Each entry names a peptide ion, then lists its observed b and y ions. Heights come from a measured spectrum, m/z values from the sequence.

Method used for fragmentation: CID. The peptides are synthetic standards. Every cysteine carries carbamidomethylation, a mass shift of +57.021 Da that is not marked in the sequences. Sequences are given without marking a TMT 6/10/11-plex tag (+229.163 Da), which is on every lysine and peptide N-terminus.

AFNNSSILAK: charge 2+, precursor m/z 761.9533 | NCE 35
<pre>
* 301.207 / 40 (b1)
* 376.276 / 98 (y1)
* 447.313 / 82 (y2)
* 448.276 / 48 (b2)
* 538.319 / 1 (y8^2+)
* 560.397 / 100 (y3)
* 562.319 / 42 (b3)
* 611.853 / 4 (y9^2+)
* 673.481 / 46 (y4)
* 676.362 / 56 (b4)
* 763.394 / 4 (b5)
* 847.545 / 54 (y6)
* 850.426 / 68 (b6)
* 961.588 / 39 (y7)
* 963.510 / 77 (b7)
* 1075.631 / 61 (y8)
* 1076.594 / 99 (b8)
* 1147.631 / 77 (b9)
* 1222.699 / 63 (y9)
</pre>

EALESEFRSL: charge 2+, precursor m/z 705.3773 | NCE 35
<pre>
* 219.134 / 2 (y2)
* 359.213 / 23 (b1)
* 375.235 / 3 (y3)
* 430.250 / 19 (b2)
* 490.756 / 2 (y8^2+)
* 522.303 / 100 (y4)
* 526.275 / 7 (y9^2+)
* 543.334 / 22 (b3)
* 596.314 / 50 (b8^2+)
* 639.830 / 51 (b9^2+)
* 651.346 / 6 (y5)
* 672.377 / 79 (b4)
* 738.378 / 39 (y6)
* 759.409 / 20 (b5)
* 867.421 / 16 (y7)
* 888.451 / 96 (b6)
* 980.505 / 15 (y8)
* 1035.520 / 17 (b7)
* 1051.542 / 28 (y9)
</pre>

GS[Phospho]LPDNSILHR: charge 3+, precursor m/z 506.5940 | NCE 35
<pre>
* 156.593 / 4 (y2^2+)
* 175.119 / 31 (y1)
* 213.135 / 13 (y3^2+)
* 269.677 / 6 (y4^2+)
* 287.192 / 3 (b1)
* 312.178 / 27 (y2)
* 313.193 / 14 (y5^2+)
* 370.214 / 39 (y6^2+)
* 425.262 / 100 (y3)
* 427.728 / 12 (y7^2+)
* 454.190 / 16 (b2)
* 476.254 / 55 (y8^2+)
* 532.796 / 21 (y9^2+)
* 538.346 / 45 (y4)
* 567.274 / 13 (b3)
* 616.295 / 5 (y10^2+)
* 625.378 / 29 (y5)
* 664.327 / 6 (b4)
* 672.332 / 57 (b10^2+)
* 739.421 / 11 (y6)
* 779.354 / 23 (b5)
* 854.448 / 9 (y7)
* 893.397 / 8 (b6)
* 980.429 / 6 (b7)
* 1093.513 / 2 (b8)
* 1206.597 / 2 (b9)
</pre>